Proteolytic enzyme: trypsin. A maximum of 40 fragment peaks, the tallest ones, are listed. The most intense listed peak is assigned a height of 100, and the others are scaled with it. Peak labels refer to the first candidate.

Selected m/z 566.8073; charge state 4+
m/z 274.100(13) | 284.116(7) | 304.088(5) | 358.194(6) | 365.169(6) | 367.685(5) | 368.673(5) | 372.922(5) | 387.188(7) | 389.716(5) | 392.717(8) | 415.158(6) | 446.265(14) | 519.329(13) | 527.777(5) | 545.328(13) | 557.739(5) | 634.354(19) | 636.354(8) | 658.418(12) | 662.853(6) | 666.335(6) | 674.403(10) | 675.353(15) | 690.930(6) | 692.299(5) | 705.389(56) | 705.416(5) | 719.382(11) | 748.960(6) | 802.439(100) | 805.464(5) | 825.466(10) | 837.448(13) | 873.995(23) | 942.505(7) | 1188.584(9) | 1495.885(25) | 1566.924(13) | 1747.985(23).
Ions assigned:
y4: 519.33
y5 +D: 634.35
y6 +A: 705.39
y7 +P: 802.44
y13++: 662.85
y14++ +L: 719.38
y16++ +LV: 825.47
y17++ +P: 874.00
b4: 387.19
b14++: 675.35
y7-H2O++: 392.72
b14-H2O++: 666.34
internal-TGD: 274.10
Peptide: LTGDMPLVLHGGTGIPADMIKK
ID confidence: 90%
Monoisotopic mass: 2263.2068 Da
Precursor mass error: -3.0 ppm
Backbone bonds with an ion: 10 of 21
Observed mass: 2263.200 Da